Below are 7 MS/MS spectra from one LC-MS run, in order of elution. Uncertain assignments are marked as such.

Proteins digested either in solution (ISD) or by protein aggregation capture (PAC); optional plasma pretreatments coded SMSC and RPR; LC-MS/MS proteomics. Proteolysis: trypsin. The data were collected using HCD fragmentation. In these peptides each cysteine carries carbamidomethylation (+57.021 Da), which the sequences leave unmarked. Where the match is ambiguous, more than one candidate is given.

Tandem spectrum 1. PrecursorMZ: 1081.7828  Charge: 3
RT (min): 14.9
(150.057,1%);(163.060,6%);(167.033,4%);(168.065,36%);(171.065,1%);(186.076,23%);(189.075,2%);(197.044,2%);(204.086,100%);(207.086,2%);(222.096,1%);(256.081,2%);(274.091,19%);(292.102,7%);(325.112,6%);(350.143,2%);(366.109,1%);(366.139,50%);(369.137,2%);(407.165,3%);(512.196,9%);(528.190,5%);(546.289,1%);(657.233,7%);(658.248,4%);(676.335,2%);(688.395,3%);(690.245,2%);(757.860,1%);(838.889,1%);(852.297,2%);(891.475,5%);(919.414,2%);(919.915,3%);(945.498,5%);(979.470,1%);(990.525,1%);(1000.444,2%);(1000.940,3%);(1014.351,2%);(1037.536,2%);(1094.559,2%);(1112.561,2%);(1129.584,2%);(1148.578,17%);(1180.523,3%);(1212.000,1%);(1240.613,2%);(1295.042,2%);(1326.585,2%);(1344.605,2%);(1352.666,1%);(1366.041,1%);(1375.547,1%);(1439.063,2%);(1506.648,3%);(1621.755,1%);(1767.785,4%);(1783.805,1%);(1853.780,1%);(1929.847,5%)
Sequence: unidentified

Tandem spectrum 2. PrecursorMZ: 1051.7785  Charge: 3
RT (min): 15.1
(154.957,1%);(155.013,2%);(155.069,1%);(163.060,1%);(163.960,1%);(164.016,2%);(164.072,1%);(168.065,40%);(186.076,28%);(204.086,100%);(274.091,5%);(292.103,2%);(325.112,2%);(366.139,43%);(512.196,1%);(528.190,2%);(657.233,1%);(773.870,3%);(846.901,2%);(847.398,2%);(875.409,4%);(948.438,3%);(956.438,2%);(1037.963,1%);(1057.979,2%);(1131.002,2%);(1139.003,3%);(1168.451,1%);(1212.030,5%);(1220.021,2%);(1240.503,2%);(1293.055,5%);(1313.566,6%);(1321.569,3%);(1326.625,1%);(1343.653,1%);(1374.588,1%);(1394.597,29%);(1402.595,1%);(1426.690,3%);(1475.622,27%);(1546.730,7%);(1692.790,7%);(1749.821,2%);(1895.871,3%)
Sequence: unknown

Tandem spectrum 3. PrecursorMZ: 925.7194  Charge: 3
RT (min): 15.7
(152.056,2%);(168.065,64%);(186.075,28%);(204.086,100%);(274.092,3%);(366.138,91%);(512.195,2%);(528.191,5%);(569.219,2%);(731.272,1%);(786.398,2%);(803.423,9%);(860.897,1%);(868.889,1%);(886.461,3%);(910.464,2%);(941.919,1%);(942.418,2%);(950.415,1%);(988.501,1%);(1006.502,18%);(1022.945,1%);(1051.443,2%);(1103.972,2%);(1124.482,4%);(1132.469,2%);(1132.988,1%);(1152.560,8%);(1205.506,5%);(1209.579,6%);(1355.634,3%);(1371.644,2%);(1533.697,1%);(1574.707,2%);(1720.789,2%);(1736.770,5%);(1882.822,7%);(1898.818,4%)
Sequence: none found

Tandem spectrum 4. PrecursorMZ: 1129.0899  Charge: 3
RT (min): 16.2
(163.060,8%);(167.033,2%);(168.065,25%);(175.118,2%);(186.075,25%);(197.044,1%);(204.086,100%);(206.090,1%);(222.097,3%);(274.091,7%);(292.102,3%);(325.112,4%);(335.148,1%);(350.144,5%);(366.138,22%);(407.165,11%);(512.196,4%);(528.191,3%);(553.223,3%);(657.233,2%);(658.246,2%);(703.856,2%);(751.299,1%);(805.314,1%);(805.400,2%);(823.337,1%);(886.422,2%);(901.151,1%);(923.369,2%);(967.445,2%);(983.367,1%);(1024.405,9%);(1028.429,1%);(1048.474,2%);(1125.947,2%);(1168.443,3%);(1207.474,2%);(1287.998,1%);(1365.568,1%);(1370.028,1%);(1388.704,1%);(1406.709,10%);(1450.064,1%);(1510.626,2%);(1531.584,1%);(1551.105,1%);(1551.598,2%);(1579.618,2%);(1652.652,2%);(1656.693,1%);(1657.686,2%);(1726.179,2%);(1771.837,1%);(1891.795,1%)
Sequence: FANNTEGQCGTCTNDR with an N-glycan of about 1541 Da, composition not settled
Estimated probability: 90%
Annotation:
(163.060,8%) ?;(167.033,2%) ?;(168.065,25%) oxonium HexNAc-2H2O;(175.118,2%) y1+;(186.075,25%) oxonium HexNAc-H2O;(197.044,1%) ?;(204.086,100%) oxonium HexNAc;(206.090,1%) ?;(222.097,3%) ?;(274.091,7%) ?;(292.102,3%) ?;(325.112,4%) ?;(335.148,1%) ?;(350.144,5%) ?;(366.138,22%) oxonium HexHexNAc;(407.165,11%) ?;(512.196,4%) ?;(528.191,3%) oxonium Hex2HexNAc;(553.223,3%) ?;(657.233,2%) ?;(658.246,2%) ?;(703.856,2%) ?;(751.299,1%) ?;(805.314,1%) y7-H2O+;(805.400,2%) ?;(823.337,1%) y7+;(886.422,2%) ?;(901.151,1%) ?;(923.369,2%) ?;(967.445,2%) ?;(983.367,1%) y8+;(1024.405,9%) Y1++;(1028.429,1%) ?;(1048.474,2%) ?;(1125.947,2%) Y2++;(1168.443,3%) y10+;(1207.474,2%) ?;(1287.998,1%) Y4++;(1365.568,1%) ?;(1370.028,1%) ?;(1388.704,1%) ?;(1406.709,10%) ?;(1450.064,1%) ?;(1510.626,2%) ?;(1531.584,1%) ?;(1551.105,1%) ?;(1551.598,2%) ?;(1579.618,2%) ?;(1652.652,2%) ?;(1656.693,1%) ?;(1657.686,2%) ?;(1726.179,2%) ?;(1771.837,1%) ?;(1891.795,1%) ?

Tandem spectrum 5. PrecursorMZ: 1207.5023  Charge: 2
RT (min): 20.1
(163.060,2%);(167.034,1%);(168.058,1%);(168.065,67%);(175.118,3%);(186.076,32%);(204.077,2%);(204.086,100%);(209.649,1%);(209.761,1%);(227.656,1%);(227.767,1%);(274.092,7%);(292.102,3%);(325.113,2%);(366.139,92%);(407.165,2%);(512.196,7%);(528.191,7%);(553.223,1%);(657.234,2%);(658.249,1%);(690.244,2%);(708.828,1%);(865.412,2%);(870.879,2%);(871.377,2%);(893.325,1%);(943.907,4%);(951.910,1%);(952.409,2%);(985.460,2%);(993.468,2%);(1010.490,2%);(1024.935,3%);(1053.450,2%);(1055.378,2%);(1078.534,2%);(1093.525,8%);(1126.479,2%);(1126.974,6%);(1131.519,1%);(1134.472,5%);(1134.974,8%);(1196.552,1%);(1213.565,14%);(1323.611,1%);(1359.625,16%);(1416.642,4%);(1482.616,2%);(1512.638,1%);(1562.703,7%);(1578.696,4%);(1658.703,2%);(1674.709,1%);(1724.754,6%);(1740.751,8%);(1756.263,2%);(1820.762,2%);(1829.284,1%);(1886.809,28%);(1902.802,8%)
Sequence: no reliable match

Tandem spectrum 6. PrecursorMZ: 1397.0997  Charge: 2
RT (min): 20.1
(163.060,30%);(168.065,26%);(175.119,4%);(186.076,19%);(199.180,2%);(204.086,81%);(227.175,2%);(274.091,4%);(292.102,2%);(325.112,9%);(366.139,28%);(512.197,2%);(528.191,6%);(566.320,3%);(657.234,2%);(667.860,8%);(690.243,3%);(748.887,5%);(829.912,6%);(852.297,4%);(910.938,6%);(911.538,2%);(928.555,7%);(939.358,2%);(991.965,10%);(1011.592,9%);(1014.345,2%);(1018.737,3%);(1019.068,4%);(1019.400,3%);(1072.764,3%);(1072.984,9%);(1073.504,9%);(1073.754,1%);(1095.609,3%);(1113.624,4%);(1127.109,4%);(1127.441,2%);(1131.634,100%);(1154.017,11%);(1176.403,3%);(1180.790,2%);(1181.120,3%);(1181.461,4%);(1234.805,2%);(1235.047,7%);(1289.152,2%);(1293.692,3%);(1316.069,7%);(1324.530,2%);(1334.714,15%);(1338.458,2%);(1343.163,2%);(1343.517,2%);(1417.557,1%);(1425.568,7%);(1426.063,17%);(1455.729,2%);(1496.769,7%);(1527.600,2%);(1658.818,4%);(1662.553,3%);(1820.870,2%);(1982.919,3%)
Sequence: IILNQTAR with an N-glycan of about 1865 Da, composition not settled
Estimated probability: 90%
Annotation:
(163.060,30%) ?;(168.065,26%) oxonium HexNAc-2H2O;(175.119,4%) y1+;(186.076,19%) oxonium HexNAc-H2O;(199.180,2%) a2+;(204.086,81%) oxonium HexNAc;(227.175,2%) b2+;(274.091,4%) ?;(292.102,2%) ?;(325.112,9%) ?;(366.139,28%) oxonium HexHexNAc;(512.197,2%) ?;(528.191,6%) oxonium Hex2HexNAc;(566.320,3%) Y1++;(657.234,2%) ?;(667.860,8%) Y2++;(690.243,3%) ?;(748.887,5%) Y3++;(829.912,6%) Y4++;(852.297,4%) ?;(910.938,6%) Y5++;(911.538,2%) ?;(928.555,7%) Y0+;(939.358,2%) ?;(991.965,10%) ?;(1011.592,9%) ?;(1014.345,2%) ?;(1018.737,3%) ?;(1019.068,4%) ?;(1019.400,3%) ?;(1072.764,3%) ?;(1072.984,9%) ?;(1073.504,9%) ?;(1073.754,1%) ?;(1095.609,3%) ?;(1113.624,4%) ?;(1127.109,4%) ?;(1127.441,2%) ?;(1131.634,100%) Y1+;(1154.017,11%) ?;(1176.403,3%) ?;(1180.790,2%) ?;(1181.120,3%) ?;(1181.461,4%) ?;(1234.805,2%) ?;(1235.047,7%) ?;(1289.152,2%) ?;(1293.692,3%) ?;(1316.069,7%) ?;(1324.530,2%) ?;(1334.714,15%) Y2+;(1338.458,2%) ?;(1343.163,2%) ?;(1343.517,2%) ?;(1417.557,1%) ?;(1425.568,7%) ?;(1426.063,17%) ?;(1455.729,2%) ?;(1496.769,7%) Y3+;(1527.600,2%) ?;(1658.818,4%) Y4+;(1662.553,3%) ?;(1820.870,2%) Y5+;(1982.919,3%) ?

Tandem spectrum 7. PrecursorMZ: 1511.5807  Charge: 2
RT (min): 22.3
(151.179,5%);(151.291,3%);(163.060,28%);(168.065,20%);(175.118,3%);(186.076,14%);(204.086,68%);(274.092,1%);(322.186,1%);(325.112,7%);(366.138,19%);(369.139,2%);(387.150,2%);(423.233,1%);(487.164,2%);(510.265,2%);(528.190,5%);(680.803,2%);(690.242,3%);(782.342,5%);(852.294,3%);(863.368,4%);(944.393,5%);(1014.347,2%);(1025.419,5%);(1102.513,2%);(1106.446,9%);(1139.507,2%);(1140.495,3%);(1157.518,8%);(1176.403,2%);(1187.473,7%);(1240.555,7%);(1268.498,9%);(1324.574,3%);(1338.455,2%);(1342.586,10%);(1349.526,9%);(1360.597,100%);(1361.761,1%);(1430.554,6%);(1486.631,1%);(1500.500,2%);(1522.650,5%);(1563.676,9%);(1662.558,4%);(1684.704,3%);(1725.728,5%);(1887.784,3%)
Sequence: EEQFN[+1864.6342]STFR
Estimated probability: 90%
Annotation:
(151.179,5%) ?;(151.291,3%) ?;(163.060,28%) ?;(168.065,20%) oxonium HexNAc-2H2O;(175.118,3%) y1+;(186.076,14%) oxonium HexNAc-H2O;(204.086,68%) oxonium HexNAc;(274.092,1%) ?;(322.186,1%) y2+;(325.112,7%) ?;(366.138,19%) oxonium HexHexNAc;(369.139,2%) b3-H2O+;(387.150,2%) b3+;(423.233,1%) y3+;(487.164,2%) ?;(510.265,2%) y4+;(528.190,5%) oxonium Hex2HexNAc;(680.803,2%) Y1++;(690.242,3%) ?;(782.342,5%) Y2++;(852.294,3%) ?;(863.368,4%) Y3++;(944.393,5%) Y4++;(1014.347,2%) ?;(1025.419,5%) Y5++;(1102.513,2%) ?;(1106.446,9%) ?;(1139.507,2%) ?;(1140.495,3%) ?;(1157.518,8%) Y0+;(1176.403,2%) ?;(1187.473,7%) ?;(1240.555,7%) ?;(1268.498,9%) ?;(1324.574,3%) ?;(1338.455,2%) ?;(1342.586,10%) ?;(1349.526,9%) ?;(1360.597,100%) Y1+;(1361.761,1%) ?;(1430.554,6%) ?;(1486.631,1%) ?;(1500.500,2%) ?;(1522.650,5%) ?;(1563.676,9%) Y2+;(1662.558,4%) ?;(1684.704,3%) ?;(1725.728,5%) Y3+;(1887.784,3%) Y4+